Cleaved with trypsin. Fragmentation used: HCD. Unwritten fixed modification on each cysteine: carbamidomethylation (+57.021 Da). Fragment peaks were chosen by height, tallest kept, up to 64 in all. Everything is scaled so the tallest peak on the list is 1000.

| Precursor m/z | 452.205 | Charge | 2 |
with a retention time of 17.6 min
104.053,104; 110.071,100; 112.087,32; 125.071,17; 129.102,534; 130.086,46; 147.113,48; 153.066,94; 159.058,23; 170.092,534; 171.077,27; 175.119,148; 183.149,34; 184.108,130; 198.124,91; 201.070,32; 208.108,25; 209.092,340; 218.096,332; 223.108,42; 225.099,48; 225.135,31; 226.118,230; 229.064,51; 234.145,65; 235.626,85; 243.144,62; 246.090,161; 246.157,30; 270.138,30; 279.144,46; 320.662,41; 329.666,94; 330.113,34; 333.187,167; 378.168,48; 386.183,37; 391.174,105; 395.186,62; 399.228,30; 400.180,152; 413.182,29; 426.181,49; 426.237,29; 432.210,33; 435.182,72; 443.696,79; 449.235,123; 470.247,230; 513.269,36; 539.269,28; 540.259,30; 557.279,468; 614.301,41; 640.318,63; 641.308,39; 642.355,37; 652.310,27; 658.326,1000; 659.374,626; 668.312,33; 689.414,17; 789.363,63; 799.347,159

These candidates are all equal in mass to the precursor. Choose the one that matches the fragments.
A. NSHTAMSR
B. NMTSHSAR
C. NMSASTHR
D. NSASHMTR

B, peptide NMTSHSAR.

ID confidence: very strong, 99%
Annotated peaks: {"y(1)": 175.119, "y(2)": 246.157, "y(3)": 333.187, "y(4)": 470.247, "y(4) 2+": 235.626, "y(5)": 557.279, "y(5) 2+": 279.144, "y(6)": 658.326, "y(6) 2+": 329.666, "y(7)": 789.363, "y(7) 2+": 395.186, "b(2)": 246.090, "y(5)-H2O": 539.269, "y(5)-H2O 2+": 270.138, "y(6)-H2O": 640.318, "y(6)-H2O 2+": 320.662, "y(7)-H2O 2+": 386.183, "b(2)-NH3": 229.064, "b(3)-NH3": 330.113, "a(2)": 218.096, "prec-NH3 2+": 443.696, "internal SH": 225.099, "immonium M": 104.053, "immonium H": 110.071, "immonium R-NH3": 112.087}